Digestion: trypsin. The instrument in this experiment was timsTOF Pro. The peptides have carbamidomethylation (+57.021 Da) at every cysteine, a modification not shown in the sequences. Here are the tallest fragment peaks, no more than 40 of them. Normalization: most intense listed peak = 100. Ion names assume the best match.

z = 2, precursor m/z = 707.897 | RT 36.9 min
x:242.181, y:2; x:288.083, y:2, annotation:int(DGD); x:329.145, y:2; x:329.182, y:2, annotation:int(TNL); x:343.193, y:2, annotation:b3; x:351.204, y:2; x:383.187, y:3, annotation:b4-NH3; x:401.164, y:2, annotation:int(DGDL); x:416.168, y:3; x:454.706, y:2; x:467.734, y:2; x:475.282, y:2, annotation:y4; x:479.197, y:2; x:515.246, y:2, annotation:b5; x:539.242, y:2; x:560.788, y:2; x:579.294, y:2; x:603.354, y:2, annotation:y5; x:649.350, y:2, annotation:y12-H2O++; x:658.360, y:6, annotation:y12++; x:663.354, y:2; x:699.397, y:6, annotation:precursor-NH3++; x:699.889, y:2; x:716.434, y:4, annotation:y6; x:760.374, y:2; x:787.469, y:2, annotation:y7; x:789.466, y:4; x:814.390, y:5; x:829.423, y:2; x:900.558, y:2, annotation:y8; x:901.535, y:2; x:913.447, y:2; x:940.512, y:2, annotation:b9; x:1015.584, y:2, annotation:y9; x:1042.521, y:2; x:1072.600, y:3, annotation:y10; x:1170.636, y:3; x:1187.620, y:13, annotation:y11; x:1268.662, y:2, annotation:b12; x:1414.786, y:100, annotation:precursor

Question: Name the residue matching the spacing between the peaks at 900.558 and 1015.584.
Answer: The separation is 115.026, consistent with aspartate (D) at residue mass 115.027.

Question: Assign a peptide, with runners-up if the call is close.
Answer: VKDGDLALQTNLK
Confidence: 0.99
Not ruled out: -

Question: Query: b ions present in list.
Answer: b3, b5, b9 and b12.

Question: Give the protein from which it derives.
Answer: TonB-dependent Receptor Plug Domain (SAMN05444388_101216, A0A1M5G1Z3), residues 322 to 334.

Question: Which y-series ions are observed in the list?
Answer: y4, y5, y6, y7, y8, y9, y10, y11 and y12.